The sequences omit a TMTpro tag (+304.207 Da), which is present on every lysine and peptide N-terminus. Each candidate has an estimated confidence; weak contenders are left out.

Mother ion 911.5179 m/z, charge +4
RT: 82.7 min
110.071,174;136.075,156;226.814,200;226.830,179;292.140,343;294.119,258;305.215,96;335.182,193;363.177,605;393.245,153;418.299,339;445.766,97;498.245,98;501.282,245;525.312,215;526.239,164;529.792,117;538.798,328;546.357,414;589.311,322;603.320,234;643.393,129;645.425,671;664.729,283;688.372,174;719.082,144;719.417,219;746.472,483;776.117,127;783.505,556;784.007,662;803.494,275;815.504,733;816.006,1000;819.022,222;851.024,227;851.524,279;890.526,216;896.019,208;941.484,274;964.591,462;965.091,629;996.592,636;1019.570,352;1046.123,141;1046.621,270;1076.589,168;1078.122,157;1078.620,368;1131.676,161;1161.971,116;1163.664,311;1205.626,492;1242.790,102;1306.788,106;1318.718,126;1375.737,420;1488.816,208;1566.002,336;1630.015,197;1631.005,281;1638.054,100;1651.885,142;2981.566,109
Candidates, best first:
  IQVTGSEGELGIYPGHAPLLTAIKPGM(+15.99)IR (confident, 99%)
PTMs: oxidation on M27 | Elemental formula: C152[13C]14H274N38[15N]4O46S | Cleavages seen: 17 of 28 | Measured neutral mass: 3642.042 Da | Stretches of unproven order: P14-H16, P18-L20, T21-K24, P25-R29
Annotation: y12^2 isotope (816.006), y12^2 (815.504), b3 (645.425), y12-CH4SO^2 isotope (784.007), y16^2 (996.592), y16-CH4SO^2 isotope (965.091), PGHA internal (363.177), y12-CH4SO^2 (783.505), b9 (1205.626), b4 (746.472), y16-CH4SO^2 (964.591), b11 (1375.737), b2 (546.357), y17^2 isotope (1078.620), b7 (1019.570), PGH internal (292.140), b1 (418.299), y12-CH4SO (1566.002), y5 (589.311), y16^3 (664.729), y12 isotope (1631.005), y13^2 isotope (851.524), b5 (803.494), y17-CH4SO^2 isotope (1046.621), y13^2 (851.024), y13-CH4SO^2 (819.022), y17^3 isotope (719.417), b6 (890.526), y5-CH4SO (525.312), b12 (1488.816), y12 (1630.015), immonium H (110.071), b8 (1076.589), y17^2 (1078.122), immonium Y (136.075), y17^3 (719.082), b13 (1651.885), y17-CH4SO^2 (1046.123), b10 (1318.718), y9 (1306.788), y9-CH4SO (1242.790), cleaved tag (305.215)

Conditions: For digestion, trypsin was used. Instrument | Orbitrap Fusion Lumos.